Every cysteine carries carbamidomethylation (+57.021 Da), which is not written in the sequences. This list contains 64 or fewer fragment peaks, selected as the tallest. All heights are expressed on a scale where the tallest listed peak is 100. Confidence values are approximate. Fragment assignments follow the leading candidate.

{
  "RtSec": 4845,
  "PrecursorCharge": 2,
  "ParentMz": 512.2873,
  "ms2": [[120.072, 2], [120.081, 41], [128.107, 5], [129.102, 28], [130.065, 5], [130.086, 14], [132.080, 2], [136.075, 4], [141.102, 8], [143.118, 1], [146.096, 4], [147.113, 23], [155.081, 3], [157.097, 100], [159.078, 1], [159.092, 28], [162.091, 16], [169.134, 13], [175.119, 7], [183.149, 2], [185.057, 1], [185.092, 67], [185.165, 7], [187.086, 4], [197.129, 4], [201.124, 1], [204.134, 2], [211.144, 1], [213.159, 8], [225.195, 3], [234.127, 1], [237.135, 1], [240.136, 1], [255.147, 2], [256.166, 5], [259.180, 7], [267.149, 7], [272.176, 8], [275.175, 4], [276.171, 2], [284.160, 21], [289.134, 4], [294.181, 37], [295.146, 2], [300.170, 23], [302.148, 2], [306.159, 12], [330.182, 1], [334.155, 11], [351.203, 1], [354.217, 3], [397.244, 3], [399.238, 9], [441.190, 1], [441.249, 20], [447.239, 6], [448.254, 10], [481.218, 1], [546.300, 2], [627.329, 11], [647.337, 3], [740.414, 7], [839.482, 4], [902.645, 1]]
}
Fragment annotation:
m/z 157.097: a2
m/z 185.092: b2
m/z 120.081: immonium F
m/z 294.181: y2
m/z 129.102: y1-H2O
m/z 159.092: immonium W
m/z 300.170: IW internal
m/z 147.113: y1
m/z 284.160: b3
m/z 441.249: y3
m/z 130.086: y1-NH3
m/z 306.159: WF-CO internal
m/z 627.329: y4
m/z 334.155: WF internal
m/z 399.238: VIW internal
m/z 272.176: IW-CO internal
m/z 213.159: VI internal
m/z 740.414: y5
m/z 185.165: VI-CO internal
m/z 267.149: FF-CO internal
m/z 447.239: IWF internal
m/z 256.166: a3
m/z 839.482: y6
m/z 397.244: b4
m/z 276.171: y2-H2O
m/z 295.146: FF internal
Sequence: (+26)-SAVIWFFK
Match confidence: highly likely
Share of listed intensity explained: 79% | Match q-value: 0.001 | Protein match: Transcription elongation factor GreA (greA, Q73J81) | Taxon: Treponema denticola

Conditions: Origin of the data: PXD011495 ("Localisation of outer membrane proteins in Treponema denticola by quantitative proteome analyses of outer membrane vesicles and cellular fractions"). The biological source of the sample is Treponema denticola ATCC 35405. Sample conditions: strain: ATCC 35405. Cleaved with trypsin. What were the spectra measured on? Q Exactive.